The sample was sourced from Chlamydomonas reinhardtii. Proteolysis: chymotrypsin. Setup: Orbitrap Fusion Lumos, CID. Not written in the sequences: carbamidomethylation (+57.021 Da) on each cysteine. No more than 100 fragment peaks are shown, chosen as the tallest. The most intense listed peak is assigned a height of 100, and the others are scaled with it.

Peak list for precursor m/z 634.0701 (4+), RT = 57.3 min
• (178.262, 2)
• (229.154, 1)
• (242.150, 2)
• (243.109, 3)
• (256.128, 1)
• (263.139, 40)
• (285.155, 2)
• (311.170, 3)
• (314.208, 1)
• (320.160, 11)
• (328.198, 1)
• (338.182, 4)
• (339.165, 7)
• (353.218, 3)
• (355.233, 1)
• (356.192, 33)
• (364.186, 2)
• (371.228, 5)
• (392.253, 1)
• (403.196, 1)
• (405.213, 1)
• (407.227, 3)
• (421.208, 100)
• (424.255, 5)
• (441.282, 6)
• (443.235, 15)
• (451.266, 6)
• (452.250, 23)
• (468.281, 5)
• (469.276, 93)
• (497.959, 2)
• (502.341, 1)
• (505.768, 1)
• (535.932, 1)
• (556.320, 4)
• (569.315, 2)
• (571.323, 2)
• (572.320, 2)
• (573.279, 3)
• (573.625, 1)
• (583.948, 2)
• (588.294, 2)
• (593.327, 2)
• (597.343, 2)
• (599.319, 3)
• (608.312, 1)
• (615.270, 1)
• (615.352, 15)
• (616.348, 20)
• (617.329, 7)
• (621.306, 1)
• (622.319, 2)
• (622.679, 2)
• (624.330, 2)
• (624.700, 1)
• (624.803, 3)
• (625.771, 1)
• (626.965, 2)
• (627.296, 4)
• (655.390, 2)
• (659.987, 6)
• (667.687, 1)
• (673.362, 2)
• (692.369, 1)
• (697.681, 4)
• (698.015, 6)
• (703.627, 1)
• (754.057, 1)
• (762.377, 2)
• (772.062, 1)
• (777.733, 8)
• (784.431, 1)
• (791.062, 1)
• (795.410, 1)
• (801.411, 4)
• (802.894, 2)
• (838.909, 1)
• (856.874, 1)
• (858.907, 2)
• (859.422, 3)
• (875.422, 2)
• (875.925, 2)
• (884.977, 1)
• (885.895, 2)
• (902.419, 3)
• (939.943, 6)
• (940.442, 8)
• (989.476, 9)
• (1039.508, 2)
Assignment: MAAQDQPHERLVFPEEVLPRGN
Reliability: 90%
Competing matches: n/a
Modified residues: none
Molecular formula: C110H173N33O34S
Calculated monoisotopic mass: 2532.2543 Da
Precursor error: -1.2 ppm
Share of listed intensity explained: 16%
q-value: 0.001
From protein: Photosystem II D2 protein (psbD, P06007)
Position in protein: 329-350
Taxon: Chlamydomonas reinhardtii
Measured neutral mass: 2532.251 Da
Order not shown by the fragments: Q4-F13, P14-E15, P19-N22
Peak labels: 443.235 [y4]; 989.476 [b17(2+)]; 940.442 [b16(2+) isotope]; 777.733 [y20(3+)]; 698.015 [b18(3+) isotope]; 939.943 [b16(2+)]; 659.987 [b17(3+)]; 801.411 [y21(3+)]; 627.296 [b16(3+) isotope]; 556.320 [y5]; 697.681 [b18(3+)]; 626.965 [b16(3+)]; 762.377 [b13(2+)]; 875.925 [b15(2+) isotope]; 655.390 [y6]; 583.948 [b15(3+)]; 875.422 [b15(2+)]; 328.198 [y6(2+)]; 784.431 [y7]; 754.057 [y19(3+)]; 505.768 [y9(2+)]